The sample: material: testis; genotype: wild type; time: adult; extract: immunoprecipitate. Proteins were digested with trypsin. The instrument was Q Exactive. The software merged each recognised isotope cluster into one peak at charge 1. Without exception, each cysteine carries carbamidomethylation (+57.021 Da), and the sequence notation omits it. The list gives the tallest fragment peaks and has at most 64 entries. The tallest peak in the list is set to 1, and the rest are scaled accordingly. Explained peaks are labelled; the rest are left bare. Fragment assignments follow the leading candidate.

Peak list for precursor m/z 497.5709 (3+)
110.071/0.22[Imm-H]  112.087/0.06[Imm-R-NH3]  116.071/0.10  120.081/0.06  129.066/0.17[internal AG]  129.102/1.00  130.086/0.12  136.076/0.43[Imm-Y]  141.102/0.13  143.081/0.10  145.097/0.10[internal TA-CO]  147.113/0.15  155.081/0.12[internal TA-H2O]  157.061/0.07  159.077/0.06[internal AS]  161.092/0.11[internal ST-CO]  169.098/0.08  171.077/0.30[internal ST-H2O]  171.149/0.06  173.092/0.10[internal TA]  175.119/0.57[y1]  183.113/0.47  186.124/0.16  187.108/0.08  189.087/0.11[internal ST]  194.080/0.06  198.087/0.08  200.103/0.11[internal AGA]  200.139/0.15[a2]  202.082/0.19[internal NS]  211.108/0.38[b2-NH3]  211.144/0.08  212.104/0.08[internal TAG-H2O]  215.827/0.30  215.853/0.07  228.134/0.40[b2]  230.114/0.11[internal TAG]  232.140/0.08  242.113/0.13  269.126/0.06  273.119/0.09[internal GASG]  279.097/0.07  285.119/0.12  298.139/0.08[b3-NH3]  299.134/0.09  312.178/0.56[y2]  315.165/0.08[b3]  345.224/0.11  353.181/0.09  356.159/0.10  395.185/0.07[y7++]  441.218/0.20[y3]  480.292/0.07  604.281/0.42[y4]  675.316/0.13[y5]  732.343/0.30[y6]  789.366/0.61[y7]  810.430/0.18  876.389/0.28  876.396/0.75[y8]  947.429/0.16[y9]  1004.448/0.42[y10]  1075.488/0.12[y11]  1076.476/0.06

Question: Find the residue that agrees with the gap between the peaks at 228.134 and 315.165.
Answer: The spacing of 87.031 matches serine (S), whose residue mass is 87.032.

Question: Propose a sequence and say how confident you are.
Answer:
#1 LNSTAGASGGAYEHR | 99%